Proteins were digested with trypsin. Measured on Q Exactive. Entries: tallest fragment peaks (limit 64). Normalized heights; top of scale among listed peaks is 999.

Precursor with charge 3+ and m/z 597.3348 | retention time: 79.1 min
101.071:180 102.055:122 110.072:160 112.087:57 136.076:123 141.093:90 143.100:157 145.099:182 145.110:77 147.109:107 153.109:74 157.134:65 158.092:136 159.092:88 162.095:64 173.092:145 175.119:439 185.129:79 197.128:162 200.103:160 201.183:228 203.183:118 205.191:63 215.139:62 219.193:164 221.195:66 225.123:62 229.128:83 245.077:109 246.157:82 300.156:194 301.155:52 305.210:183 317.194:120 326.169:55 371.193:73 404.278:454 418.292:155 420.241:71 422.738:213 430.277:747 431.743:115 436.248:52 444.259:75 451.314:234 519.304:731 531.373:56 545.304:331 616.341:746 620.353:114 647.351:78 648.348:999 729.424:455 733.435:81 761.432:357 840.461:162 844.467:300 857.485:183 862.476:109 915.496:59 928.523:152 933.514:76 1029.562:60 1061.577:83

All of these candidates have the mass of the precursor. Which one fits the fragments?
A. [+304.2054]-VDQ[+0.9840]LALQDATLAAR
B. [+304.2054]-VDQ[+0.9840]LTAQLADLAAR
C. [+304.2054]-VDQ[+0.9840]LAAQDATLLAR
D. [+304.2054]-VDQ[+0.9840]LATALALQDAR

[+304.2054]-VDQ[+0.9840]LTAQLADLAAR (B). Matching b and y ions: 9 for A, 17 for B, 8 for C and 9 for D.

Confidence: confident
Explained peaks: y1 = 175.119, y2 = 246.157, y3 = 317.194, y4 = 430.277, y5 = 545.304, y6 = 616.341, y7 = 729.424, y8 = 857.485, y9 = 928.523, y10 = 1029.562, b1 = 404.278, b2 = 519.304, b3 = 648.348, b4 = 761.432, b5 = 862.476, b6 = 933.514, b7 = 1061.577, y1-NH3 = 158.092, y2-NH3 = 229.128, y6-NH3^2 = 300.156, y8-NH3 = 840.461, y8-H2O^2 = 420.241, b5-H2O = 844.467, b6-H2O = 915.496, a3 = 620.353, a4 = 733.435, int(TA-CO) = 145.099, int(LA-CO) = 157.134, int(TA) = 173.092, int(LA) = 185.129, int(LT-H2O) = 197.128, int(AQ) = 200.103, int(LT) = 215.139, int(DQ[+0.9840]) = 245.077, int(ADLA) = 371.193, imm. Q = 101.071, imm. R-NH3 = 112.087, intact tag = 305.210